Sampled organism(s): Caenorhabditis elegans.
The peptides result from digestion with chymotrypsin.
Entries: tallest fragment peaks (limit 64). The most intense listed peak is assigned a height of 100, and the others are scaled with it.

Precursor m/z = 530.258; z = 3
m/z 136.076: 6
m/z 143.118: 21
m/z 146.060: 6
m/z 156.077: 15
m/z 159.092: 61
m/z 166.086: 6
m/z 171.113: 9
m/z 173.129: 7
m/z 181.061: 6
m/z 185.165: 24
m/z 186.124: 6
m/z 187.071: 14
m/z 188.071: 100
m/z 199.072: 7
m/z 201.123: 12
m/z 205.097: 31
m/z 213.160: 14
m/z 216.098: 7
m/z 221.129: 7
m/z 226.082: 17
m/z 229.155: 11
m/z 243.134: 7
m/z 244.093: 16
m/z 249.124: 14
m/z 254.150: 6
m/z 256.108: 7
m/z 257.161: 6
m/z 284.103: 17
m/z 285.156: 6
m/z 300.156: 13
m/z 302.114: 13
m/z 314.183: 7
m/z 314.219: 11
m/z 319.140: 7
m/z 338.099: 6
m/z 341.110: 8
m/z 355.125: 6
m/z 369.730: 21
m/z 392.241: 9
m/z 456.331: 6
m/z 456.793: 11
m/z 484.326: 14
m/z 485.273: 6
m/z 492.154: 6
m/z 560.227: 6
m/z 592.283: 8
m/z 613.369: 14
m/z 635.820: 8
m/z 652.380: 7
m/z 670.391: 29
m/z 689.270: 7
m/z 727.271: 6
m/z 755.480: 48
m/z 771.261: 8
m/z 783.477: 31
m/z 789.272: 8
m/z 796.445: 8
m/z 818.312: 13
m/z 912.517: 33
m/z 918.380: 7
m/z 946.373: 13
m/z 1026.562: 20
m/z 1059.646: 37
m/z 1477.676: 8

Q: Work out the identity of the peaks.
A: 159.092: Imm-W, 186.124: b2, 205.097: y1, 300.156: int. GIE, 302.114: y2-NH3, 314.219: b3, 319.140: y2, 392.241: b8++, 456.331: a5, 484.326: b5, 613.369: b6, 635.820: b12++, 652.380: b7-H2O, 670.391: b7, 755.480: a8, 783.477: b8, 789.272: y6-NH3, 912.517: b9, 1026.562: b10

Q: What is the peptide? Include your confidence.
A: KGKGIEGIENEDNW [0.99]

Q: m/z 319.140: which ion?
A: Assignment for m/z 319.140: y2, i.e. the last 2 residues (NW), charge 1+.

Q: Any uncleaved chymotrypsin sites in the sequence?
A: Missed sites: 0.

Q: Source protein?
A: transketolase (tkt-1, O17759), residues 243 to 256.